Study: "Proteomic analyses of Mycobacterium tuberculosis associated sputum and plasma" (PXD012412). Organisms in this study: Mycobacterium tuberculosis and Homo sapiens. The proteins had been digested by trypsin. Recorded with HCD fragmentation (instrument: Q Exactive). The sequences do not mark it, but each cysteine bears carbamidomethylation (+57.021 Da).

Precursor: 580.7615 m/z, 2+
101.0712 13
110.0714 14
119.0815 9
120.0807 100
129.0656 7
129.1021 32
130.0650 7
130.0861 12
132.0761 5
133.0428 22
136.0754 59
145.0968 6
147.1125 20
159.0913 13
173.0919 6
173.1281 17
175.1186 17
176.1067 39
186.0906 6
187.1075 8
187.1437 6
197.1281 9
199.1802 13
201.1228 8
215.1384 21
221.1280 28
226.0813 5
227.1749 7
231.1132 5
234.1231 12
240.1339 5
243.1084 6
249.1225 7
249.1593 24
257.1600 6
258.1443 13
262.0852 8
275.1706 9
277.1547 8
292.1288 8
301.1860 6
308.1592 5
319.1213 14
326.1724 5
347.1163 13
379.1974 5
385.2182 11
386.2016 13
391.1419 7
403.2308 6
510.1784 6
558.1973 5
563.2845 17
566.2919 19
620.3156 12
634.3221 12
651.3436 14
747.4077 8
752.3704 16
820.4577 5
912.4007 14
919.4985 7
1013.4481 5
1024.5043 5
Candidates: {"NM(+15.99)FWYQQK": 0.99}
Modifications: oxidation on M2 | Elemental formula: C54H73N13O14S | Mass error: -3.1 ppm | Share of listed intensity explained: 42% | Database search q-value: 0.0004 | Organism: Homo sapiens
Matched peaks: 147.1125 is y1; 275.1706 is y2; 403.2308 is y3; 566.2919 is y4; 752.3704 is y5; 262.0852 is b2; 129.1021 is y1-H2O; 130.0861 is y1-NH3; 257.1600 is y2-H2O; 258.1443 is y2-NH3; 385.2182 is y3-H2O; 386.2016 is y3-NH3; 391.1419 is b3-H2O; 101.0712 is imm. Q; 120.0807 is imm. F; 136.0754 is imm. Y; 159.0913 is imm. W